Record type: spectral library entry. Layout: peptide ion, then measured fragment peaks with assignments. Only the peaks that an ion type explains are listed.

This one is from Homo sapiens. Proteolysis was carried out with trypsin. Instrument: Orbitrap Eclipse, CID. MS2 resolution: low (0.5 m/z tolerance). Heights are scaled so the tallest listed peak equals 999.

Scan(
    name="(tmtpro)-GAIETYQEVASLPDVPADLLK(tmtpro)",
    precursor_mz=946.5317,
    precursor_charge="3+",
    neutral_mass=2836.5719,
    data=[(451.3,76,"y1"),(564.4,47,"y2"),(598.8,315,"b8(2+)"),(636.5,286,"y9(2+)"),(648.4,661,"b9(2+)"),(677.5,29,"y3"),(684.0,460,"b10(2+)"),(693.1,43,"y10(2+)"),(718.5,523,"b11-H2O(2+)"),(727.6,104,"b11(2+) or y11-H2O(2+)"),(736.6,33,"y11(2+)"),(775.0,915,"b12-H2O(2+)"),(784.0,56,"b12(2+)"),(821.4,38,"y13(2+)"),(921.5,34,"b6-H2O"),(960.6,284,"y6"),(961.7,74,"y6 isotope"),(1067.6,35,"b7"),(1196.6,32,"b8"),(1253.7,22,"y9-H2O"),(1271.8,999,"y9"),(1272.8,332,"y9 isotope"),(1295.7,26,"b9"),(1366.7,37,"b10"),(1384.9,23,"y10"),(1435.7,21,"b11-H2O"),(1471.9,25,"y11"),(1566.8,113,"b12"),(1567.8,52,"b12 isotope")]
)
Reliability: 99%